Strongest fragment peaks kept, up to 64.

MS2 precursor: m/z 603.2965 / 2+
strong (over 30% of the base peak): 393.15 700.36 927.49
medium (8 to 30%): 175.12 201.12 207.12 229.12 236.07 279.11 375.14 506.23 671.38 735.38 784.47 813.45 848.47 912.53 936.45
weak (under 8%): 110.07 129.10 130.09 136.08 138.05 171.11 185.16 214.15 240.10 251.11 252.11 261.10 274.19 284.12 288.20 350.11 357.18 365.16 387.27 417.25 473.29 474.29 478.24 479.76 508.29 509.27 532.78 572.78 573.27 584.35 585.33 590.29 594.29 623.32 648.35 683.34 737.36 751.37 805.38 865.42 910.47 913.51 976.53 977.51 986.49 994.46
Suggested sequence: [Delta:H(2)C(2)]-DHNIPGELER (80%)
Observed mass: 1204.578 Da
Peaks accounted for: 175.12 y1 +R, 417.25 y3 +LE, 700.36 y6 +PGE, 813.45 y7 +I, 927.49 y8 +N, 532.78 y9++ +H, 279.11 b2 +[Delta:H(2)C(2)]-DH, 393.15 b3 +N, 506.23 b4 +I, 683.34 y6-NH3, 910.47 y8-NH3, 261.10 b2-H2O, 375.14 b3-H2O, 251.11 a2, 365.16 a3, 478.24 a4, 594.29 prec-H2O++, 252.11 internal HN, 284.12 internal PGE, 110.07 H immonium

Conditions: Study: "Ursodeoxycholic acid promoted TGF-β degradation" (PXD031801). Sample: Mus musculus. Digestion enzyme: trypsin. Precursors were fragmented using HCD; instrument: Orbitrap Fusion Lumos.